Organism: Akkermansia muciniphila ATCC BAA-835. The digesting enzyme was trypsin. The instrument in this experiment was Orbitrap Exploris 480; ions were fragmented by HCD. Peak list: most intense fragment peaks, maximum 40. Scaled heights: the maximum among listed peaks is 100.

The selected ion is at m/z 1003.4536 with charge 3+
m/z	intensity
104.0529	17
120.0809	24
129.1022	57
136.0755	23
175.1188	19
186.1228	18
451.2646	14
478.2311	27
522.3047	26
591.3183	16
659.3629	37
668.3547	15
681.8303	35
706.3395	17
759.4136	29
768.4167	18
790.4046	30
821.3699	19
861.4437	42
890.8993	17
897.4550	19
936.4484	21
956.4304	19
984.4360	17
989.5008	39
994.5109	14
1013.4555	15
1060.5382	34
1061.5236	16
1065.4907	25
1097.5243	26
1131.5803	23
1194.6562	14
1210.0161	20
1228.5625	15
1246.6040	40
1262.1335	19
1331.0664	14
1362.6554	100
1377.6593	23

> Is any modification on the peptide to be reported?
No.

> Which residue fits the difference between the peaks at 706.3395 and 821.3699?
Subtraction gives 115.0304, which matches the residue mass of aspartate (D) (115.0269).

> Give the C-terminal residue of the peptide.
Residue: arginine (R).

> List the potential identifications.
YGKELDDYLMSGQMMDAAQAMHALYR, 99%

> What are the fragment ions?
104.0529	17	M immonium
120.0809	24	?
129.1022	57	?
136.0755	23	Y immonium
175.1188	19	y1+
186.1228	18	internal GK
451.2646	14	y3+
478.2311	27	b4+
522.3047	26	y4+
591.3183	16	b5+
659.3629	37	y5+
668.3547	15	?
681.8303	35	?
706.3395	17	b6+
759.4136	29	?
768.4167	18	?
790.4046	30	y6+
821.3699	19	b7+
861.4437	42	y7+
890.8993	17	y16++
897.4550	19	?
936.4484	21	?
956.4304	19	y17++
984.4360	17	b8+
989.5008	39	y8+
994.5109	14	?
1013.4555	15	?
1060.5382	34	y9+
1061.5236	16	?
1065.4907	25	?
1097.5243	26	b9+
1131.5803	23	y10+
1194.6562	14	?
1210.0161	20	?
1228.5625	15	b10+
1246.6040	40	y11+
1262.1335	19	?
1331.0664	14	?
1362.6554	100	?
1377.6593	23	y12+

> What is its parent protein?
Carboxyl-terminal protease (Amuc_1631, B2UM07), residues 97 to 122.

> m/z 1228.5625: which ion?
m/z 1228.5625 is labelled b10+, which refers to the first 10 residues (YGKELDDYLM), charge 1+.